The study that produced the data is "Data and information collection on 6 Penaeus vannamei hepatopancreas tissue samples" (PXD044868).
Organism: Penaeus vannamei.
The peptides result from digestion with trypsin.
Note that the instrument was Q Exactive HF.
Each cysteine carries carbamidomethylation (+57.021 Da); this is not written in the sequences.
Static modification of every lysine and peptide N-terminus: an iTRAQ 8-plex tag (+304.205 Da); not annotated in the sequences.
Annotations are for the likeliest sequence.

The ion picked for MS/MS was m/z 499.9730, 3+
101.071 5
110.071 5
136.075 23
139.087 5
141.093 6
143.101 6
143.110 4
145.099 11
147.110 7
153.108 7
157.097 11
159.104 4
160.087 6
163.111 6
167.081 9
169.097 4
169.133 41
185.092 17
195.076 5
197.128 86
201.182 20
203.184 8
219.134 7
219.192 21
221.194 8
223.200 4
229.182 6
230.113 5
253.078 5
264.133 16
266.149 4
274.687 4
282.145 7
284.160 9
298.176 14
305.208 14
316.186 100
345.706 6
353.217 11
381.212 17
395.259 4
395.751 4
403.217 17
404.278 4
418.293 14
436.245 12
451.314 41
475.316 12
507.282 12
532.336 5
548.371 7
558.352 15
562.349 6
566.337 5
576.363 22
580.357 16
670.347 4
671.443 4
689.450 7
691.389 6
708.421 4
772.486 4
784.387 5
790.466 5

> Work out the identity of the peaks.
y1 at 451.314; y2 at 580.357; y3 at 708.421; b1 at 418.293; b2 at 475.316; b3 at 576.363; b4 at 689.450; y2-H2O at 562.349; y3-NH3 at 691.389; y3-H2O 2+ at 345.706; b3-H2O at 558.352; b4-H2O at 671.443; b5-H2O at 772.486; a3 at 548.371; internal TLT-H2O at 298.176; internal TLT at 316.186; immonium Q at 101.071

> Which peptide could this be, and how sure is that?
#1 LGTLTQEK, probability 99%

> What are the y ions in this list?
y1, y2 and y3.

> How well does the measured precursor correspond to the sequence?
Calculated m/z: 499.9747; error: -3.5 ppm.

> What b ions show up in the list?
b1, b2, b3 and b4.